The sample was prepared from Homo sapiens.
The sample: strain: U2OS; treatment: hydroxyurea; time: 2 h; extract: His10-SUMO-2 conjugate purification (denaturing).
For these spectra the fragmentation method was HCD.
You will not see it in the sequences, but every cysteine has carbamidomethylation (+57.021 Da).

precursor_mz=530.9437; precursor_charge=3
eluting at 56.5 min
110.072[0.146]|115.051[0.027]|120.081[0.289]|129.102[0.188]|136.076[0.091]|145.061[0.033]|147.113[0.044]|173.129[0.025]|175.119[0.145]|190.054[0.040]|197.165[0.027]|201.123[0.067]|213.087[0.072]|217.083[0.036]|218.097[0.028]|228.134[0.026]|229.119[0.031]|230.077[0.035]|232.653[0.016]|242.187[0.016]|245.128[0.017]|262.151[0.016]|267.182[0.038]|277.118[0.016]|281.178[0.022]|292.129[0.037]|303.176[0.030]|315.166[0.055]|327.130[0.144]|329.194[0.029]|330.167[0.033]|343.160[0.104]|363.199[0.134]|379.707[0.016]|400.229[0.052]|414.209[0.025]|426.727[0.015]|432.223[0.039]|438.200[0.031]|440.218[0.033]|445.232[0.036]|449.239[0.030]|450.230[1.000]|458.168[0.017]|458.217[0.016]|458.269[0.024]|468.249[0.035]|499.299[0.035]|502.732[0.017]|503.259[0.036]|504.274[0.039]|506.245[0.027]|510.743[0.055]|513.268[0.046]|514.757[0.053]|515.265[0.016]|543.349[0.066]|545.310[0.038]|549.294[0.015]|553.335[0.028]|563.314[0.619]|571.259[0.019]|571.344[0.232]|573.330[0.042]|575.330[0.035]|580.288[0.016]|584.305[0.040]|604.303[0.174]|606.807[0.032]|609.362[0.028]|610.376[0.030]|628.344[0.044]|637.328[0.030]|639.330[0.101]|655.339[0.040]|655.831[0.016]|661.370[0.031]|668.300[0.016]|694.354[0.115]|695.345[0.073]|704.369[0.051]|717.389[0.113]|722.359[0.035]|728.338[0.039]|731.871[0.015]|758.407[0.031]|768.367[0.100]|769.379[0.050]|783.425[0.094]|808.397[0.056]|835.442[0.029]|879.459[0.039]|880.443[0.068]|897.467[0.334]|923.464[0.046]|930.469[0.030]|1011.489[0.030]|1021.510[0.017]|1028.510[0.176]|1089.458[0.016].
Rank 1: KISELPDNMLSTSR
Confidence: firm
Mods: none
Molecular formula: C66H115N19O24S
Explained intensity: 55%
Source protein: MAX gene-associated protein (MGA, Q8IWI9)
Protein positions: 482-495
Taxon: Homo sapiens
Neutral mass: 1589.809 Da
Matched peaks:
y4: 450.230
y5: 563.314
b8: 897.467
b5: 571.344
b9: 1028.510
y1: 175.119
int(PDN): 327.130
y3: 363.199
y6: 694.354
b7: 783.425
int(PD): 213.087
b8-NH3: 880.443
int(IS): 201.123
a5: 543.349
y7: 808.397
y9++: 510.743
b9++: 514.757
y4-H2O: 432.223
b8-H2O: 879.459
y5-H2O: 545.310
int(SE): 217.083
int(DN): 230.077
int(ISE): 330.167
b8++: 449.239
b9-NH3: 1011.489
b5-H2O: 553.335
b9-NH3++: 506.245
int(IS-CO): 173.129
int(PDNM): 458.168
b2: 242.187
y2: 262.151